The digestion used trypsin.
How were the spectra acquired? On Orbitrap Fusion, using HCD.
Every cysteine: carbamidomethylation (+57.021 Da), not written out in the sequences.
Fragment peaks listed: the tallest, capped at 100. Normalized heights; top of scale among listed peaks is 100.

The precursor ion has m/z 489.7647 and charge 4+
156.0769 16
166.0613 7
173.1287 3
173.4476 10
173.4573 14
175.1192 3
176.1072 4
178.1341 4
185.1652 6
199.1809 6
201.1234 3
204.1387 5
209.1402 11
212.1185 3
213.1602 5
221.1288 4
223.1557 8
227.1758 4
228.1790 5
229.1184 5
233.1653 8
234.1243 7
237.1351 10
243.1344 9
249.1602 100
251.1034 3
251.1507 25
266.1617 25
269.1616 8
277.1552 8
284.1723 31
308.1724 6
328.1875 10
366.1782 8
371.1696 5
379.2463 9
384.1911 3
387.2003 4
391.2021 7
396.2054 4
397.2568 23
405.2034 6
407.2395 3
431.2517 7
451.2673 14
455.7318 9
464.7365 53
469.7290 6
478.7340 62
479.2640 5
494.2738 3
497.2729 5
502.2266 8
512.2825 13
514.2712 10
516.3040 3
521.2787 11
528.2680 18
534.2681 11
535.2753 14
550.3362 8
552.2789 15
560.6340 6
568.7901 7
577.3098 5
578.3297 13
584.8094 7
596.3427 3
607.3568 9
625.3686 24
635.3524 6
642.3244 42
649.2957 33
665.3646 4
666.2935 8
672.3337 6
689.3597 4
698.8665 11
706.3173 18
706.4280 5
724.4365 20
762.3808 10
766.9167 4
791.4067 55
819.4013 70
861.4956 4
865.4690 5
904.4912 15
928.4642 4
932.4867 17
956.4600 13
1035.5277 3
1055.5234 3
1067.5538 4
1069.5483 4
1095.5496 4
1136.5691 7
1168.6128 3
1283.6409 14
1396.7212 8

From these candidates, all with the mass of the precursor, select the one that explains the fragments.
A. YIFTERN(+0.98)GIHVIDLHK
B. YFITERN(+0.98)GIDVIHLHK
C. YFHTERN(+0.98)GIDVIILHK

Answer: A (YIFTERN(+0.98)GIHVIDLHK). Matching b and y ions: 12 for A, 7 for B and 2 for C.

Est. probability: 95%
Fragment annotation: 249.1602 [a2]; 266.1617 [y2-H2O]; 277.1552 [b2]; 284.1723 [y2]; 308.1724 [internal GIH]; 328.1875 [internal VID]; 366.1782 [internal DLH]; 379.2463 [y3-H2O]; 387.2003 [internal TER]; 397.2568 [y3]; 407.2395 [internal GIHV]; 431.2517 [y7++]; 479.2640 [internal IDLH]; 494.2738 [y4-H2O]; 502.2266 [internal TERN(+0.98)]; 512.2825 [y4]; 516.3040 [y9++]; 534.2681 [internal FTER]; 560.6340 [y14+++]; 607.3568 [y5-H2O]; 625.3686 [y5]; 706.4280 [y6-H2O]; 724.4365 [y6]; 766.9167 [y13++]; 861.4956 [y7]; 1067.5538 [a9]; 1095.5496 [b9]